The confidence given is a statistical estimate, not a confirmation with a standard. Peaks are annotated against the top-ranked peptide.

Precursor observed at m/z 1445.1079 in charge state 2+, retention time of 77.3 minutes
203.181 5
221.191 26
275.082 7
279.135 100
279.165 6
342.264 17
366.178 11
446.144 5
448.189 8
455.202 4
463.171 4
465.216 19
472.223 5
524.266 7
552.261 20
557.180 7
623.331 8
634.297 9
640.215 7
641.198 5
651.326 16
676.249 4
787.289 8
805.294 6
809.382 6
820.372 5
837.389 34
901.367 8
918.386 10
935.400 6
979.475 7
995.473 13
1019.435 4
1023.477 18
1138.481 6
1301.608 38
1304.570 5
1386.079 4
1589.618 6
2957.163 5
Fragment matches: y2 = 279.135 | y3 = 465.216 | y11 = 1301.608 | b2 = 275.082 | b4 = 446.144 | b8 = 935.400 | b5-17 = 557.180 | b7-17 = 805.294 | b8-17 = 918.386 | b9-17 = 1019.435 | int PPGN = 366.178 | int PGNW = 455.202 | int WVGE = 472.223 | int PPGNW = 552.261 | int PPGNWV = 651.326
Candidate: C(cam)NNGQTFITC(cam)NYDPPGNWVGEWPY (probable)
Chemical formula: C129H173N33O40S2
Mass error: +1.9 ppm
Matched intensity: 53%
Cleavages seen: 6 of 23
Neutral mass: 2888.201 Da
Order taken from the database: C1-N2, N3-G4, Q5-I8, T9-D13, P14-E21, P23-Y24

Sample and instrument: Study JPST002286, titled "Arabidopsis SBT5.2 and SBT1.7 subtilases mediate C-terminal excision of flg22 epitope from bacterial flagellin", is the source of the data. The sample: organism: Arabidopsis thaliana; strain: Columbia; material: submerged culture medium; genotype: wild type; medium: B5 liquid medium with 1% sucrose; extract: Lys-C/trypsin digest. Enzyme: trypsin. Setup: Q Exactive, HCD.